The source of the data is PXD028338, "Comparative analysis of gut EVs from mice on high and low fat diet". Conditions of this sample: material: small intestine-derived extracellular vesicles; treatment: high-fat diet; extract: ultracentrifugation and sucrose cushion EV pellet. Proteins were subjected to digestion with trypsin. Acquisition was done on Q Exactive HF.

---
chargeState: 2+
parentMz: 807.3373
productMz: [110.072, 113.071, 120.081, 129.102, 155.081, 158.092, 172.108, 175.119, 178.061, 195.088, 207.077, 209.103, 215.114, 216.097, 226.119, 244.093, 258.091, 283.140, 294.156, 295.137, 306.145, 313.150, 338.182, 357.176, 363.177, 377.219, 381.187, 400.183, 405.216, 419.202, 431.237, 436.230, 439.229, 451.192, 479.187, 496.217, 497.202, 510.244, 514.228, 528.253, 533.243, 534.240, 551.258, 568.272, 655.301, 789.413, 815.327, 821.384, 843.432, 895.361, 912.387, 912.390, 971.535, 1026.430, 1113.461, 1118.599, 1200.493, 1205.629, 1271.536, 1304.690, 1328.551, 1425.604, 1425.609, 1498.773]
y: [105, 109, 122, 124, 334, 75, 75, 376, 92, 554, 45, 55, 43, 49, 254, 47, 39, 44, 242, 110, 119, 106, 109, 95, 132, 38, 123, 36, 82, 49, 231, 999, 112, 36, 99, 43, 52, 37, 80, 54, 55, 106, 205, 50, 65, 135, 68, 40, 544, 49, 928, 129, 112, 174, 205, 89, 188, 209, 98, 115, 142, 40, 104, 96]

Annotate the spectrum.
175.119 y1 +R
338.182 y2 +Y
439.229 y3 +T
568.272 y4 +E
655.301 y5 +S
815.327 y6 +C(+57.02)
912.387 y7 +P
1026.430 y8 +N
1113.461 y9 +S
1200.493 y10 +S
1271.536 y11 +A
1328.551 y12 +G
1425.604 y13 +P
158.092 y1-NH3
895.361 y7-NH3
216.097 int GAS
226.119 int PGA
313.150 int PGAS
400.183 int PGASS
514.228 int PGASSN

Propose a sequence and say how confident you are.
GMPGASSNPC(+57.02)SETYR, probability 99%